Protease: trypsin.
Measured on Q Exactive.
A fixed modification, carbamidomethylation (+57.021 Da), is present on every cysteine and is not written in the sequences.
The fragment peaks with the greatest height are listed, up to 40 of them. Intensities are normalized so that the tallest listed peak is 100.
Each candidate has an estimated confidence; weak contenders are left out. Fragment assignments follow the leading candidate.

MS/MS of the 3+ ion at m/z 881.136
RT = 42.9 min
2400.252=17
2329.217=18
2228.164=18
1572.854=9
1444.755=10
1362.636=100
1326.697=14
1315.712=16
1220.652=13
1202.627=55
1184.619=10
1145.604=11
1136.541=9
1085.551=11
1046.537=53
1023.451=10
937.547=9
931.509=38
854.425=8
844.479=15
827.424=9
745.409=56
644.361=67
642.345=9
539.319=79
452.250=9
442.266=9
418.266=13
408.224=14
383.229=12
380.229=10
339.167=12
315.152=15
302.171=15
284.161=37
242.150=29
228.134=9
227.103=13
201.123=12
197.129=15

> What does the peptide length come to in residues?
A total of 26 residues.

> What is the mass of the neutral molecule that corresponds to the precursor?
In daltons, 2640.386, from (m/z − 1.00728) × 3.

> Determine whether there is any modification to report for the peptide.
No, there is none to report.

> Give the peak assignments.
y4 (418.266), y6 +PE (644.361), y7 +T (745.409), y8 +V (844.479), y9 +S (931.509), y10 +D (1046.537), y11 +V (1145.604), y12 +G (1202.627), y13 +L (1315.712), y14 +E (1444.755), y15 +K (1572.854), y21 (2228.164), y22 +T (2329.217), y23 +A (2400.252), b3 +AAV (242.150), b9 (827.424), b13 (1326.697), y2-NH3 (201.123), y12-H2O (1184.619), internal PE (227.103), internal QV (228.134)

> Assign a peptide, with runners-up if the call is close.
AAVATGEQVLEKELGVDSVTPESLAK
ID confidence: secure
Runners-up: none found